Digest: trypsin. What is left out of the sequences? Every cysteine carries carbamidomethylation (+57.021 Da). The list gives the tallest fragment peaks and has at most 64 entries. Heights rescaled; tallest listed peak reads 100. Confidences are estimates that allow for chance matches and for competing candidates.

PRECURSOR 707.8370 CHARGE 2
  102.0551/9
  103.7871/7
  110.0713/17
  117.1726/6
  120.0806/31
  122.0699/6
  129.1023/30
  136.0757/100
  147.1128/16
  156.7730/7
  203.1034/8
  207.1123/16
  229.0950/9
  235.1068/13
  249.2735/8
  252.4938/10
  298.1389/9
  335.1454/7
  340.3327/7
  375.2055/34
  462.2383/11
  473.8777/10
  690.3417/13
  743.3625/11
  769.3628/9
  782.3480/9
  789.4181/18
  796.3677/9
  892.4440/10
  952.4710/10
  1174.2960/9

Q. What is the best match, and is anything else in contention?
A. YANNYVDLSPMK 99%

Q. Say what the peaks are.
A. {"147.1128": "y1", "375.2055": "y3", "462.2383": "y4", "690.3417": "y6", "789.4181": "y7", "952.4710": "y8", "235.1068": "b2", "129.1023": "y1-H2O", "207.1123": "a2", "229.0950": "internal NN", "136.0757": "immonium Y"}

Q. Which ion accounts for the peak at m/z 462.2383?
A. m/z 462.2383 corresponds to y4, i.e. the last 4 residues (SPMK), charge 1+.